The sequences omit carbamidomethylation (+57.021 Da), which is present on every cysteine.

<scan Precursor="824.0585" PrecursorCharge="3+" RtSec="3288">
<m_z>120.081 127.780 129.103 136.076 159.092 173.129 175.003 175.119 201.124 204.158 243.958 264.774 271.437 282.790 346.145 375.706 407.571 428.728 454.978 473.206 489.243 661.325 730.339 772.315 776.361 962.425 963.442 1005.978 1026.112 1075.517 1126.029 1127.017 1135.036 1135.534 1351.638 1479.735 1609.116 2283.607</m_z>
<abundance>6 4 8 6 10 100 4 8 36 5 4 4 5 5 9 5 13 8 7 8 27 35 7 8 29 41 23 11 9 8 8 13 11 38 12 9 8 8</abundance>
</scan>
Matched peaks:
mz,ion
175.119,y1 +R
489.243,y4 +GQE
661.325,y6 +TA
776.361,y7 +D
962.425,y8 +W
1075.517,y9 +I
1351.638,y11 +FE
1479.735,y12 +K
1005.978,y17++
473.206,y8-NH3++
120.081,immonium F
159.092,immonium W
Best match: SVCLDDTTVKFEIWDTAGQER (90%)
Formula: C106H164N28O38S
Calculated monoisotopic mass: 2469.1482 Da
Precursor error: +2.2 ppm
Share of listed intensity explained: 37%
Protein match: Ras-related protein Rab-5B (RAB5B, P61020)
Protein positions: 61-81
Species: Homo sapiens
Neutral mass: 2469.154 Da
Order not fixed by the main ion series: S1-L4, D5-V9, F11-E12, T16-A17, G18-E20

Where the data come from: The analysed material came from Homo sapiens. Fragmentation mode: HCD.